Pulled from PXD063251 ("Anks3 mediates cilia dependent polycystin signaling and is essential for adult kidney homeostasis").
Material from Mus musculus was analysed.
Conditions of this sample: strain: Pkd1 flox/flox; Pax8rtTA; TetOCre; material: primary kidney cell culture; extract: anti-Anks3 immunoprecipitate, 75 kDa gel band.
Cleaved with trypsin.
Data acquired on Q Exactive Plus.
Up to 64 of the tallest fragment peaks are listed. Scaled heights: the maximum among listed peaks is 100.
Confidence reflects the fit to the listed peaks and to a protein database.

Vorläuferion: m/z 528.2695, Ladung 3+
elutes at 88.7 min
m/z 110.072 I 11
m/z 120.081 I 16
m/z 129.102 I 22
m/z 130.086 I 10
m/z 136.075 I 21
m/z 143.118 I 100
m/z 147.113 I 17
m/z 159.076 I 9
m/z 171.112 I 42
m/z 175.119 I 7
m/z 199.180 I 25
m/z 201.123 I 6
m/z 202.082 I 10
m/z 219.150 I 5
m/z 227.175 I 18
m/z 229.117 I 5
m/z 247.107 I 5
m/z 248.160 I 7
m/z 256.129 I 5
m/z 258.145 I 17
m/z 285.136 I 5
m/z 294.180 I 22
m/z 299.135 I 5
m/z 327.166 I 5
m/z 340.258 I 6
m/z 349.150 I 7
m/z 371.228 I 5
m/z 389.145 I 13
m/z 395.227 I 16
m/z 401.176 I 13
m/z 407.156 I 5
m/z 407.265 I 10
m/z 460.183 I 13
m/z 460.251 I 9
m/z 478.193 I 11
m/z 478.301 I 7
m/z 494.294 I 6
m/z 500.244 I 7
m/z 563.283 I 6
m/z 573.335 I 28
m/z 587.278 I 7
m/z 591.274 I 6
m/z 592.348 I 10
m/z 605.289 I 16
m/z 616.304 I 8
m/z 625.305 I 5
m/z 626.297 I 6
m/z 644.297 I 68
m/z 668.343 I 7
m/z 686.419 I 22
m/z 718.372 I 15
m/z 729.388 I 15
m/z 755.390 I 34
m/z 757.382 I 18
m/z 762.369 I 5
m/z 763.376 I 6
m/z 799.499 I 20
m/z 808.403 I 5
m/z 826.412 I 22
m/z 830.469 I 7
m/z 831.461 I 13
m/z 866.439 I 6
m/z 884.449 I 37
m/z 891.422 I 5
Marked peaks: 120.081 Imm-F, 129.102 y1-H2O, 130.086 y1-NH3, 147.113 y1, 248.160 y2, 258.145 internal SGI, 285.136 b5-H2O++, 395.227 y3, 401.176 b3, 494.294 y4, 500.244 b4, 587.278 b5, 616.304 a6, 644.297 b6, 668.343 y5, 729.388 a7, 757.382 b7, 808.403 y7-H2O, 826.412 y7
Match: REDVSGIASC(pam)VFTK
Confidence: fairly high, 90%
Mods: propionamide on C10
Elemental formula: C67H111N19O23S
Error: +2.9 ppm
Intensity explained: 31%
Protein match: LLGL scribble cell polarity complex component 2 (Llgl2, Q3TJ91)
Location: 894-907
Organism: Mus musculus
Observed mass: 1581.787 Da
Order taken from the database: R1-D3, A8-S9